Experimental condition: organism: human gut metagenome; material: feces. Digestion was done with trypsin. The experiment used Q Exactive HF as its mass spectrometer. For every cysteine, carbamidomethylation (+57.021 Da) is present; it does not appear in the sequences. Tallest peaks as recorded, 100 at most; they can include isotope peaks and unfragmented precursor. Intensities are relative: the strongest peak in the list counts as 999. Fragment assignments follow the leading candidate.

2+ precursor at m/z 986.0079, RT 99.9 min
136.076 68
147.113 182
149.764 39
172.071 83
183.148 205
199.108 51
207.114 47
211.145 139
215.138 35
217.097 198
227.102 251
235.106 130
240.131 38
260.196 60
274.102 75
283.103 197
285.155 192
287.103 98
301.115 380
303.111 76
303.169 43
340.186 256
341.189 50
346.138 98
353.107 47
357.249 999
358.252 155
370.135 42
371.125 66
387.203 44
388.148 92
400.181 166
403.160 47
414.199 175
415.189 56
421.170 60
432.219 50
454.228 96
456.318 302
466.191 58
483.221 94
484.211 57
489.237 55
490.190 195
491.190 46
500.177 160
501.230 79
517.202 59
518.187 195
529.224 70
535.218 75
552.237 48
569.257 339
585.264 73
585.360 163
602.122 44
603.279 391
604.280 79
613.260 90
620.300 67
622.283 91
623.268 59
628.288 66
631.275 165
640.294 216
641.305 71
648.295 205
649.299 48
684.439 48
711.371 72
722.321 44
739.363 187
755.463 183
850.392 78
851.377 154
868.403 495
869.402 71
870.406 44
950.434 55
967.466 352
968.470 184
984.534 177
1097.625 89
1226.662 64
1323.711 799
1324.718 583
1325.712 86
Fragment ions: y1 147.113, a2 207.114, b2-H2O 217.097, b2 235.106, y2 260.196, int. SEG 274.102, int. EGN-H2O 283.103, int. GNL 285.155, int. EGN 301.115, int. LPE 340.186, int. LPE isotope 341.189, b3-H2O 346.138, y3 357.249, y3 isotope 358.252, int. SEGN 388.148, int. NDAV 400.181, b4-H2O 403.160, int. EGNL 414.199, b4 421.170, int. NLPE 454.228, y4 456.318, b5-H2O 517.202, b5-NH3 518.187, b5 535.218, int. PEIND 569.257, y5 585.360, a6 620.300, b6-NH3 631.275, int. PEINDA 640.294, int. PEINDA isotope 641.305, b6 648.295, b6 isotope 649.299, y6 684.439, y7 755.463, y10 1097.625, y11 1226.662, y12 1323.711, y12 isotope 1324.718, y12 2nd isotope 1325.712
ID: FSEGNLPEINDAVEVPLK
Estimated confidence: near certain, 99%
Modifications: none
Formula: C88H139N21O30
Precursor error: +0.8 ppm
Matched intensity: 59%
Bonds covered: 13 of 17
Order not fixed by the main ion series: F1-S2, E3-G4, I9-D11